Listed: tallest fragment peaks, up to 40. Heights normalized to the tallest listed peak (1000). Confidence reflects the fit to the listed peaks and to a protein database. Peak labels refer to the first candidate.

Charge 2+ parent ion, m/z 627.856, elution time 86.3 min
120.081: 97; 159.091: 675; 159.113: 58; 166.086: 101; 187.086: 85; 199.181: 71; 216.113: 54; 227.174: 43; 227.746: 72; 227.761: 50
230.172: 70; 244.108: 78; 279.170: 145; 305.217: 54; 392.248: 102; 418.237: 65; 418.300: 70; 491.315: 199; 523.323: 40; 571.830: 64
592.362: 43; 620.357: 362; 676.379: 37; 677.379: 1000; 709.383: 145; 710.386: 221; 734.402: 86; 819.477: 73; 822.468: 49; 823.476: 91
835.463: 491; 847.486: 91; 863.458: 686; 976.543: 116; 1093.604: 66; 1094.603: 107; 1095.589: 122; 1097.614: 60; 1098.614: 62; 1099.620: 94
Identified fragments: b4 = 677.379, b5 = 863.458, immonium W = 159.091, a5 = 835.463, b3 = 620.357, b2 = 491.315, y2 = 279.170, b6 = 976.543, b1 = 392.248, y1 = 166.086, immonium F = 120.081, GW internal = 244.108, IL-CO internal = 199.181, GW-CO internal = 216.113, cleaved tag = 305.217, a3 = 592.362, IL internal = 227.174
Rank 1: [TMTpro]-SVEGWILF
Confidence in the match: 99%
Modified residues: a TMTpro tag on the N-terminus
Chemical formula: C55[13C]7H92N10[15N]2O15
Species: Homo sapiens
Specificity: one end was not made by the enzyme
Order not shown by the fragments: none

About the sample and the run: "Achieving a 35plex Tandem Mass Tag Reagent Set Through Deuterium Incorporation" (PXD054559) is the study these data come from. The sample analysed here came from Homo sapiens. Proteins were proteolysed with trypsin. How were the ions fragmented? By HCD.